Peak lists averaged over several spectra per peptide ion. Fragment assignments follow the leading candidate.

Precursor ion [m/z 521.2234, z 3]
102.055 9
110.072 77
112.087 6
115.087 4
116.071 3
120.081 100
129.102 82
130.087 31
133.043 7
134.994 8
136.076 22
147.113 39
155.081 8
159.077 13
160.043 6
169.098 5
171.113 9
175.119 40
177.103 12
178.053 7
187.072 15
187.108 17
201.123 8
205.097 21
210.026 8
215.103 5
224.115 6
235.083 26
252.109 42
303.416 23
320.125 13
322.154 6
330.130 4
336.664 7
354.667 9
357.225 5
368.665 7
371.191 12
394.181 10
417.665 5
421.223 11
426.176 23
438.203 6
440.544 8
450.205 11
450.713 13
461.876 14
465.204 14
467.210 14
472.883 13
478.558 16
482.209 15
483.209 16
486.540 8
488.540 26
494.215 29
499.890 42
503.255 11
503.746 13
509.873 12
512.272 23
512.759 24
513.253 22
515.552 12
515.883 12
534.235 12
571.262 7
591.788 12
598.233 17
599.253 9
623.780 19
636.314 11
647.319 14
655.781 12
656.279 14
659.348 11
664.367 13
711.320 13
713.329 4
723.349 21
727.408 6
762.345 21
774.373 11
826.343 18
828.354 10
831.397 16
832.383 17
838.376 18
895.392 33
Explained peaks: 129.102 (y1-H2O); 110.072 (imm(H)); 499.890 (p-CH4SO+++); 252.109 (b2); 147.113 (y1); 130.087 (y1-NH3); 235.083 (b2-NH3); 426.176 (b7++); 762.345 (y7-CH4SO); 623.780 (y11-CH4SO++); 826.343 (y7); 598.233 (y5); 483.209 (y12+++); 482.209 (y8++); 656.279 (y11++ isotope); 647.319 (y6-CH4SO); 711.320 (y6); 515.883 (p-NH3+++ isotope); 655.781 (y11++); 534.235 (y5-CH4SO); 515.552 (p-NH3+++); 450.205 (y8-CH4SO++); 599.253 (b5); 133.043 (imm(C(cam))); 368.665 (b6++); 571.262 (a5); 438.203 (y4); 224.115 (a2); 417.665 (b7-NH3++)
Match: NHM[Oxidation]SLHDLC[Carbamidomethyl]SGM[Oxidation]K
P(correct): 0.99
Chemical formula: C61H100N20O22S3; Calculated monoisotopic mass: 1560.6483 Da; Backbone bonds with an ion: 8 of 12; Organism: Escherichia coli

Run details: Taxonomy: Escherichia coli. Ions fragmented via HCD.